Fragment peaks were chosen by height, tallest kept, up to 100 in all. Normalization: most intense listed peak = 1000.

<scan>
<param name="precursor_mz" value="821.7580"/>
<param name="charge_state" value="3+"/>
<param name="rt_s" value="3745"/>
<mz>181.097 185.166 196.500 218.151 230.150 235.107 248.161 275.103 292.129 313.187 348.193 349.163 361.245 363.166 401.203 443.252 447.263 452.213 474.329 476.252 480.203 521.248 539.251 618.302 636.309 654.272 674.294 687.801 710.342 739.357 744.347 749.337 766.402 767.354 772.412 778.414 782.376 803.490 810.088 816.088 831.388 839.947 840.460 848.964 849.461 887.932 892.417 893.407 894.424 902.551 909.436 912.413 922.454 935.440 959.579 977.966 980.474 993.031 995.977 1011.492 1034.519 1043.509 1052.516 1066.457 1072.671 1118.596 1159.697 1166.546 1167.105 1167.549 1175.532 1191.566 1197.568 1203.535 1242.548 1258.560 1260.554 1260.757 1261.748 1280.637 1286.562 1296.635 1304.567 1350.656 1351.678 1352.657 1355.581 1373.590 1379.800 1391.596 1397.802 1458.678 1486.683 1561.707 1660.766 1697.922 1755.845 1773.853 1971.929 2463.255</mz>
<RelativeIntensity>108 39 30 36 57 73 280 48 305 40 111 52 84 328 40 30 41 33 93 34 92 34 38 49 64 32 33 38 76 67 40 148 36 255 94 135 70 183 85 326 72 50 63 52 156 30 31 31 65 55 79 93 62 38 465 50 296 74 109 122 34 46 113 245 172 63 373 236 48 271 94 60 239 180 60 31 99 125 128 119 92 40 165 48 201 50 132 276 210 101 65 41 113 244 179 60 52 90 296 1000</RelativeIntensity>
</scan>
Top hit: MPGGHSSIPSDHTSIGVLSELITK
Confidence: high
Close rivals: none found
Mods: none; Molecular formula: C106H175N29O36S; Error: +1.9 ppm; Explained intensity: 54%; Cleavages seen: 14 of 23; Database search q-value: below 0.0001; Protein match: Peptidase M20 dimerisation domain-containing protein (SMACR_08404, A0A8S8ZI54); Order not fixed by the main ion series: M1-H5, P9-D11, S19-E20, T23-K24
Assigned peaks: 230.150: y2-H2O | 248.161: y2 | 349.163: internal PGGH | 361.245: y3 | 443.252: internal LSEL | 474.329: y4 | 480.203: b5 | 654.272: b7 | 739.357: a8 | 749.337: b8-H2O | 767.354: b8 | 803.490: y7 | 816.088: precursor-NH3^3+ | 839.947: y16-H2O^2+ | 840.460: y16-NH3^2+ | 848.964: y16^2+ | 902.551: y8 | 959.579: y9 | 1066.457: b11 | 1072.671: y10 | 1159.697: y11 | 1175.532: a12 | 1203.535: b12 | 1260.757: y12 | 1286.562: b13-H2O | 1304.567: b13 | 1373.590: b14-H2O | 1379.800: y13-H2O | 1391.596: b14 | 1397.802: y13 | 1486.683: b15-H2O | 1561.707: b16 | 1660.766: b17 | 1755.845: b18-H2O | 1773.853: b18 | 1971.929: b20-H2O | 2463.255: precursor
Probably co-isolated: YQALWAQASEFEAK [z=2] - 218.151: y2 | 292.129: b2 | 363.166: b3 | 476.252: b4 | 909.436: y8 | 980.474: y9 | 1166.546: y10

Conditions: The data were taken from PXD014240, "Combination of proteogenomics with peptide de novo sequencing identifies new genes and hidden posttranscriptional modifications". Species: Sordaria macrospora. Conditions of this sample: strain: R19027 (wild type); genotype: wild type; genome: PRJNA391581; material: mycelium; time: 7 days; medium: BMM liquid medium; method: trypsin digestion, pH 8. The peptides result from digestion with trypsin.